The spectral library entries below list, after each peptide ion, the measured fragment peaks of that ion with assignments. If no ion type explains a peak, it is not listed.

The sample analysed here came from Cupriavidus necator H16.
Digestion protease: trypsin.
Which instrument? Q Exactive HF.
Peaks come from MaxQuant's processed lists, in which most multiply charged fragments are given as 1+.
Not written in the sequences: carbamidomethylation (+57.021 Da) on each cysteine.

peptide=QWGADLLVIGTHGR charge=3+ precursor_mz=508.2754
> 101.07	24% "a1"
> 129.07	19% "int GA"
> 159.09	10% "imm. W"
> 171.11	10% "int IG"
> 175.12	17% "y1"
> 185.17	32% "int LV-CO"
> 199.18	26% "int LL-CO"
> 201.12	19% "int DL-CO"
> 213.16	9% "int LV"
> 227.18	13% "int LL"
> 229.12	18% "int DL"
> 239.12	9% "int TH"
> 244.09	40% "int GAD"
> 287.15	9% "a2"
> 298.12	18% "b2-NH3"
> 342.20	16% "int DLL"
> 355.14	11% "b3-NH3"
> 357.18	14% "int GADL"
> 369.20	14% "y3"
> 470.25	18% "y4"
> 510.24	13% "y5-NH3"
> 527.27	100% "y5"
> 540.22	21% "b5-H2O"
> 640.35	97% "y6"
> 654.28	12% "b6-NH3"
> 739.42	50% "y7"
> 852.50	14% "y8"
Probability correct: 99%